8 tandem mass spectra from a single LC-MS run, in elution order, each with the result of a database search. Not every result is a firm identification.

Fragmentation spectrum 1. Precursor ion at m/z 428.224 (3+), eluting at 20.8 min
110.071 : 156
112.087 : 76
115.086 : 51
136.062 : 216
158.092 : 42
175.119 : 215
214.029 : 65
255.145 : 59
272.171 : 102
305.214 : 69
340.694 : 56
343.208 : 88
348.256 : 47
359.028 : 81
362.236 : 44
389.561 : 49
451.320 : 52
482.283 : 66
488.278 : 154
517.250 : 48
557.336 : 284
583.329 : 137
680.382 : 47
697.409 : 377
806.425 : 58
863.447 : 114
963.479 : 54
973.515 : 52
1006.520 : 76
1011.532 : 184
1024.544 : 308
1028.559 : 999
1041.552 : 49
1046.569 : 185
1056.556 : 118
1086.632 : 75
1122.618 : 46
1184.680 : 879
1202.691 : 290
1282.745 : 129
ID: [TMTpro]-GGS[Phospho]PTRAPR (prob. 0.99)
Bond coverage: 5 of 8
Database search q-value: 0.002
Protein's organism: Rattus norvegicus
Precursor neutral mass: 1281.650 Da
Explained peaks:
110.071 : 156 = n/a
112.087 : 76 = imm R-NH3
115.086 : 51 = n/a
136.062 : 216 = n/a
158.092 : 42 = y1-NH3
175.119 : 215 = y1
214.029 : 65 = n/a
255.145 : 59 = y2-NH3
272.171 : 102 = y2
305.214 : 69 = tag ion
340.694 : 56 = y6-NH3^2
343.208 : 88 = y3
348.256 : 47 = n/a
359.028 : 81 = n/a
362.236 : 44 = b1
389.561 : 49 = n/a
451.320 : 52 = n/a
482.283 : 66 = y4-NH3
488.278 : 154 = b3-H3PO4
517.250 : 48 = n/a
557.336 : 284 = n/a
583.329 : 137 = y5-NH3
680.382 : 47 = y6-NH3
697.409 : 377 = y6
806.425 : 58 = n/a
863.447 : 114 = n/a
963.479 : 54 = n/a
973.515 : 52 = n/a
1006.520 : 76 = n/a
1011.532 : 184 = n/a
1024.544 : 308 = n/a
1028.559 : 999 = n/a
1041.552 : 49 = n/a
1046.569 : 185 = n/a
1056.556 : 118 = n/a
1086.632 : 75 = n/a
1122.618 : 46 = n/a
1184.680 : 879 = n/a
1202.691 : 290 = n/a
1282.745 : 129 = n/a

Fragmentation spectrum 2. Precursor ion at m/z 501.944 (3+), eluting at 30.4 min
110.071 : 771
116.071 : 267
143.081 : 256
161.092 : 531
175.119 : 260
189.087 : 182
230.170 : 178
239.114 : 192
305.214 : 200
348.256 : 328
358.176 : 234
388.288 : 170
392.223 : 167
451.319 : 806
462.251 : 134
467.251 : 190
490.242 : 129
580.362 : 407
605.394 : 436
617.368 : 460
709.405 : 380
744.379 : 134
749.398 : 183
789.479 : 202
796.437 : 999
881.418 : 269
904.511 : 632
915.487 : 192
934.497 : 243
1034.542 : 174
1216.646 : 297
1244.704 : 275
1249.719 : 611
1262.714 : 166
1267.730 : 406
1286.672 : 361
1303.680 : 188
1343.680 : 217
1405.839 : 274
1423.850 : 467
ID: [TMTpro]-SRS[Phospho]PSPGK[TMTpro] (prob. 0.65); [TMTpro]-S[Phospho]RSPSPGK[TMTpro] (prob. 0.20)
Protein's organism: Rattus norvegicus
Precursor neutral mass: 1502.810 Da
Explained peaks (best match):
110.071 : 771 = n/a
116.071 : 267 = n/a
143.081 : 256 = n/a
161.092 : 531 = n/a
175.119 : 260 = n/a
189.087 : 182 = n/a
230.170 : 178 = n/a
239.114 : 192 = n/a
305.214 : 200 = tag ion
348.256 : 328 = n/a
358.176 : 234 = b3^2
388.288 : 170 = n/a
392.223 : 167 = n/a
451.319 : 806 = y1
462.251 : 134 = n/a
467.251 : 190 = n/a
490.242 : 129 = b6-NH3^2
580.362 : 407 = n/a
605.394 : 436 = y3
617.368 : 460 = b3-H3PO4
709.405 : 380 = n/a
744.379 : 134 = n/a
749.398 : 183 = n/a
789.479 : 202 = y5
796.437 : 999 = n/a
881.418 : 269 = b5-H2O
904.511 : 632 = n/a
915.487 : 192 = n/a
934.497 : 243 = n/a
1034.542 : 174 = n/a
1216.646 : 297 = n/a
1244.704 : 275 = n/a
1249.719 : 611 = n/a
1262.714 : 166 = n/a
1267.730 : 406 = n/a
1286.672 : 361 = n/a
1303.680 : 188 = n/a
1343.680 : 217 = n/a
1405.839 : 274 = n/a
1423.850 : 467 = n/a

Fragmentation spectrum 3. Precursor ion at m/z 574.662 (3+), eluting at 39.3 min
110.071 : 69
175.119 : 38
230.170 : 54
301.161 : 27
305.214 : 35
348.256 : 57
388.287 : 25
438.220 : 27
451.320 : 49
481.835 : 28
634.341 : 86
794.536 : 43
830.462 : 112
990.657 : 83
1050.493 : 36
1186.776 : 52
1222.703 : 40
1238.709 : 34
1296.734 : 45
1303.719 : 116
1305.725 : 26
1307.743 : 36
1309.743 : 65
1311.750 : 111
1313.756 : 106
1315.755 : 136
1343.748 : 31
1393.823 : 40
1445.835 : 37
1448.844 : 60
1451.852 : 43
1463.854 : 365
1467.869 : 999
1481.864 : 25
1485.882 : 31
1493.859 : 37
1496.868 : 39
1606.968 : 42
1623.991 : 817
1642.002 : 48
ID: [TMTpro]-GK[TMTpro]PVPVHGS[Phospho]R (prob. 0.90)
Bond coverage: 4 of 9
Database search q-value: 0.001
Protein's organism: Rattus norvegicus
Precursor neutral mass: 1720.964 Da
Explained peaks:
110.071 : 69 = imm H
175.119 : 38 = y1
230.170 : 54 = n/a
301.161 : 27 = y3-H3PO4
305.214 : 35 = tag ion
348.256 : 57 = n/a
388.287 : 25 = n/a
438.220 : 27 = y4-H3PO4
451.320 : 49 = n/a
481.835 : 28 = n/a
634.341 : 86 = y6-H3PO4
794.536 : 43 = b2
830.462 : 112 = y8-H3PO4
990.657 : 83 = b4
1050.493 : 36 = n/a
1186.776 : 52 = b6
1222.703 : 40 = n/a
1238.709 : 34 = n/a
1296.734 : 45 = n/a
1303.719 : 116 = n/a
1305.725 : 26 = n/a
1307.743 : 36 = n/a
1309.743 : 65 = n/a
1311.750 : 111 = n/a
1313.756 : 106 = n/a
1315.755 : 136 = n/a
1343.748 : 31 = n/a
1393.823 : 40 = n/a
1445.835 : 37 = n/a
1448.844 : 60 = n/a
1451.852 : 43 = n/a
1463.854 : 365 = n/a
1467.869 : 999 = n/a
1481.864 : 25 = n/a
1485.882 : 31 = n/a
1493.859 : 37 = n/a
1496.868 : 39 = n/a
1606.968 : 42 = n/a
1623.991 : 817 = n/a
1642.002 : 48 = n/a

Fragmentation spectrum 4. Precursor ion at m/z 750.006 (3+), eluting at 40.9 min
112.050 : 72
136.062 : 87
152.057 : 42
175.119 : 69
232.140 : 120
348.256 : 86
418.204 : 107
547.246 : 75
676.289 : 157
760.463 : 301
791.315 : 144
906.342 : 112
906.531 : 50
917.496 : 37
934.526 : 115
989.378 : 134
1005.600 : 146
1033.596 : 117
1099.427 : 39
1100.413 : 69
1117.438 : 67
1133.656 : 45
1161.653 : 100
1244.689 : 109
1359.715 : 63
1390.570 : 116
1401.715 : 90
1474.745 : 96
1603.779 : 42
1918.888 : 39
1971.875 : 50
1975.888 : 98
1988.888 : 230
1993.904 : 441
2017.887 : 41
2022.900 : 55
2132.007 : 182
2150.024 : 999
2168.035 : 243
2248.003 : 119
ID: [TMTpro]-RIADSSVQT[Phospho]DDEEGEGR (prob. 0.99)
Bond coverage: 11 of 16
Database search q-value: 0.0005
Protein's organism: Rattus norvegicus
Precursor neutral mass: 2246.996 Da
Explained peaks:
112.050 : 72 = n/a
136.062 : 87 = n/a
152.057 : 42 = n/a
175.119 : 69 = y1
232.140 : 120 = y2
348.256 : 86 = n/a
418.204 : 107 = y4
547.246 : 75 = y5
676.289 : 157 = y6
760.463 : 301 = b4
791.315 : 144 = y7
906.342 : 112 = y8
906.531 : 50 = a6
917.496 : 37 = b6-NH3
934.526 : 115 = b6
989.378 : 134 = y9-H3PO4
1005.600 : 146 = a7
1033.596 : 117 = b7
1099.427 : 39 = n/a
1100.413 : 69 = n/a
1117.438 : 67 = y10-H3PO4
1133.656 : 45 = a8
1161.653 : 100 = b8
1244.689 : 109 = b9-H3PO4
1359.715 : 63 = b10-H3PO4
1390.570 : 116 = y13-H3PO4
1401.715 : 90 = n/a
1474.745 : 96 = b11-H3PO4
1603.779 : 42 = b12-H3PO4
1918.888 : 39 = b15-H3PO4
1971.875 : 50 = n/a
1975.888 : 98 = n/a
1988.888 : 230 = n/a
1993.904 : 441 = n/a
2017.887 : 41 = n/a
2022.900 : 55 = n/a
2132.007 : 182 = n/a
2150.024 : 999 = n/a
2168.035 : 243 = n/a
2248.003 : 119 = prec

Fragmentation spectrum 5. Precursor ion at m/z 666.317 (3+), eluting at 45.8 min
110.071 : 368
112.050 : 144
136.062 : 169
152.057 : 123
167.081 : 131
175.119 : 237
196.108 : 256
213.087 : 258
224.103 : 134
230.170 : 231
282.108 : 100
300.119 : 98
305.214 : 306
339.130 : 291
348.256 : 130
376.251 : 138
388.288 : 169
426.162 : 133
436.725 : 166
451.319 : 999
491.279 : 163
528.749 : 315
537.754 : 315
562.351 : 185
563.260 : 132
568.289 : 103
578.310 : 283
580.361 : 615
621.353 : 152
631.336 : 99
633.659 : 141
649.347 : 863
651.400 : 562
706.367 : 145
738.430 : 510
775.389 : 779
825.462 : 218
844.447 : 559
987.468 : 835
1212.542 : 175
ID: [TMTpro]-ADSAGS[Phospho]PDSSSAEK[TMTpro] (prob. 0.99)
Bond coverage: 10 of 13
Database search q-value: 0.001
Protein's organism: Rattus norvegicus
Precursor neutral mass: 1995.929 Da
Explained peaks:
110.071 : 368 = n/a
112.050 : 144 = n/a
136.062 : 169 = n/a
152.057 : 123 = n/a
167.081 : 131 = n/a
175.119 : 237 = n/a
196.108 : 256 = n/a
213.087 : 258 = int. PD
224.103 : 134 = n/a
230.170 : 231 = n/a
282.108 : 100 = int. PDS-H2O
300.119 : 98 = int. PDS
305.214 : 306 = tag ion
339.130 : 291 = n/a
348.256 : 130 = a1
376.251 : 138 = b1
388.288 : 169 = n/a
426.162 : 133 = n/a
436.725 : 166 = n/a
451.319 : 999 = y1
491.279 : 163 = b2
528.749 : 315 = n/a
537.754 : 315 = n/a
562.351 : 185 = y2-H2O
563.260 : 132 = n/a
568.289 : 103 = n/a
578.310 : 283 = b3
580.361 : 615 = y2
621.353 : 152 = a4
631.336 : 99 = b4-H2O
633.659 : 141 = prec-H3PO4^3
649.347 : 863 = b4
651.400 : 562 = y3
706.367 : 145 = b5
738.430 : 510 = y4
775.389 : 779 = b6-H3PO4
825.462 : 218 = y5
844.447 : 559 = n/a
987.468 : 835 = b8-H3PO4
1212.542 : 175 = n/a

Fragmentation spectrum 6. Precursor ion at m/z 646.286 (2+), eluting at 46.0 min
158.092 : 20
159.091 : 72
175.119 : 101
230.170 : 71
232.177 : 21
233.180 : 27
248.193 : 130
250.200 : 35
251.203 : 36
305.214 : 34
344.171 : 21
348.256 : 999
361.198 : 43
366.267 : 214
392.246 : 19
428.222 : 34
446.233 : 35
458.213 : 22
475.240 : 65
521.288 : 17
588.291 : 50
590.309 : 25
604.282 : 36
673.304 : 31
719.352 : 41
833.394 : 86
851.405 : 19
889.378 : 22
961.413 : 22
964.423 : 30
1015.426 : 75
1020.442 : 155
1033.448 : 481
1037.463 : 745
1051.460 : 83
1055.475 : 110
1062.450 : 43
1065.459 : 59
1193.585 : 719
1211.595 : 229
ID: [TMTpro]-SES[Phospho]ENWR (prob. 0.90)
Bond coverage: 6 of 6
Protein's organism: Rattus norvegicus
Precursor neutral mass: 1290.557 Da
Explained peaks:
158.092 : 20 = y1-NH3
159.091 : 72 = imm W
175.119 : 101 = y1
230.170 : 71 = n/a
232.177 : 21 = n/a
233.180 : 27 = n/a
248.193 : 130 = n/a
250.200 : 35 = n/a
251.203 : 36 = n/a
305.214 : 34 = tag ion
344.171 : 21 = y2-NH3
348.256 : 999 = n/a
361.198 : 43 = y2
366.267 : 214 = n/a
392.246 : 19 = b1
428.222 : 34 = n/a
446.233 : 35 = n/a
458.213 : 22 = y3-NH3
475.240 : 65 = y3
521.288 : 17 = b2
588.291 : 50 = n/a
590.309 : 25 = b3-H3PO4
604.282 : 36 = y4
673.304 : 31 = y5-H3PO4
719.352 : 41 = b4-H3PO4
833.394 : 86 = b5-H3PO4
851.405 : 19 = n/a
889.378 : 22 = n/a
961.413 : 22 = n/a
964.423 : 30 = n/a
1015.426 : 75 = n/a
1020.442 : 155 = n/a
1033.448 : 481 = n/a
1037.463 : 745 = n/a
1051.460 : 83 = n/a
1055.475 : 110 = n/a
1062.450 : 43 = n/a
1065.459 : 59 = n/a
1193.585 : 719 = n/a
1211.595 : 229 = n/a

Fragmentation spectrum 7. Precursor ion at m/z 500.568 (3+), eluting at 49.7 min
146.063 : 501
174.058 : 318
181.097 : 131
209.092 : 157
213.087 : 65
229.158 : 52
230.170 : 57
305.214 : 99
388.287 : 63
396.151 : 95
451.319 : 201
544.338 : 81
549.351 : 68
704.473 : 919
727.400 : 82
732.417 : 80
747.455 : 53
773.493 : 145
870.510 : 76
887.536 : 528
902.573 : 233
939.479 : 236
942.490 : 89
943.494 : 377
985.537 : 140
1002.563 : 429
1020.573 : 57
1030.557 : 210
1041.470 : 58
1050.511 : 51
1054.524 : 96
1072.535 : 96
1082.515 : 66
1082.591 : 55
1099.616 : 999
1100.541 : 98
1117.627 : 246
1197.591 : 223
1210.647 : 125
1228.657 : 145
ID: [Acetyl]-MEPDNS[Phospho]PRK[TMTpro] (prob. 0.99)
Bond coverage: 5 of 8
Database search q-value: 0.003
Protein's organism: Rattus norvegicus
Precursor neutral mass: 1498.682 Da
Explained peaks:
146.063 : 501 = a1
174.058 : 318 = b1
181.097 : 131 = n/a
209.092 : 157 = n/a
213.087 : 65 = int. PD
229.158 : 52 = n/a
230.170 : 57 = n/a
305.214 : 99 = tag ion
388.287 : 63 = n/a
396.151 : 95 = n/a
451.319 : 201 = y1
544.338 : 81 = n/a
549.351 : 68 = n/a
704.473 : 919 = y3
727.400 : 82 = n/a
732.417 : 80 = n/a
747.455 : 53 = n/a
773.493 : 145 = y4-H3PO4
870.510 : 76 = n/a
887.536 : 528 = y5-H3PO4
902.573 : 233 = n/a
939.479 : 236 = n/a
942.490 : 89 = n/a
943.494 : 377 = n/a
985.537 : 140 = n/a
1002.563 : 429 = y6-H3PO4
1020.573 : 57 = n/a
1030.557 : 210 = n/a
1041.470 : 58 = n/a
1050.511 : 51 = n/a
1054.524 : 96 = n/a
1072.535 : 96 = n/a
1082.515 : 66 = n/a
1082.591 : 55 = n/a
1099.616 : 999 = y7-H3PO4
1100.541 : 98 = y6
1117.627 : 246 = n/a
1197.591 : 223 = y7
1210.647 : 125 = n/a
1228.657 : 145 = y8-H3PO4

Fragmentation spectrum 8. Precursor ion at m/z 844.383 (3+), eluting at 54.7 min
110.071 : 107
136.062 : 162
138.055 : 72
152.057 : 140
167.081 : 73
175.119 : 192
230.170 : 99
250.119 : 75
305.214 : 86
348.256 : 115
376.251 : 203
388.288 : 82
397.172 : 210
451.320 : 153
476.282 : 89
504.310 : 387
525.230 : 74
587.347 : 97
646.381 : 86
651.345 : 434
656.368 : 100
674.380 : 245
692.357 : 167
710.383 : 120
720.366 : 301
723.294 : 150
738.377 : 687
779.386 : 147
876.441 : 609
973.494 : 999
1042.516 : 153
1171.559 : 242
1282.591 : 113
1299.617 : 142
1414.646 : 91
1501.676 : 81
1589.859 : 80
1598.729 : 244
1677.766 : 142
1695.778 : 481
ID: [TMTpro]-AQM[Oxidation]SPPSDQES[Phospho]PPSSETSIR (prob. 0.99)
Bond coverage: 10 of 19
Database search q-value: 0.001
Protein's organism: Rattus norvegicus
Precursor neutral mass: 2530.127 Da
Explained peaks:
110.071 : 107 = n/a
136.062 : 162 = n/a
138.055 : 72 = n/a
152.057 : 140 = n/a
167.081 : 73 = n/a
175.119 : 192 = y1
230.170 : 99 = n/a
250.119 : 75 = n/a
305.214 : 86 = tag ion
348.256 : 115 = a1
376.251 : 203 = b1
388.288 : 82 = n/a
397.172 : 210 = int. PPSD
451.320 : 153 = n/a
476.282 : 89 = y4
504.310 : 387 = b2
525.230 : 74 = int. PPSDQ
587.347 : 97 = b3-CH4SO
646.381 : 86 = n/a
651.345 : 434 = b3
656.368 : 100 = n/a
674.380 : 245 = b4-CH4SO
692.357 : 167 = y6
710.383 : 120 = a4
720.366 : 301 = b4-H2O
723.294 : 150 = n/a
738.377 : 687 = b4
779.386 : 147 = y7
876.441 : 609 = y8
973.494 : 999 = y9
1042.516 : 153 = y10-H3PO4
1171.559 : 242 = y11-H3PO4
1282.591 : 113 = n/a
1299.617 : 142 = y12-H3PO4
1414.646 : 91 = y13-H3PO4
1501.676 : 81 = y14-H3PO4
1589.859 : 80 = n/a
1598.729 : 244 = y15-H3PO4
1677.766 : 142 = n/a
1695.778 : 481 = y16-H3PO4

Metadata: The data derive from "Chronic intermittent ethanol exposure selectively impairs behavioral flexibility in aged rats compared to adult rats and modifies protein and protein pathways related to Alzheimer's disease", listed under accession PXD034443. The sample comes from Rattus norvegicus. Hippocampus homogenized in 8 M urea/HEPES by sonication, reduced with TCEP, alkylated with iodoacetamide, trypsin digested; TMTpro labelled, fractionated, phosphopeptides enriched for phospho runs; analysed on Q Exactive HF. Digestion protease: trypsin. The instrument used was Q Exactive HF.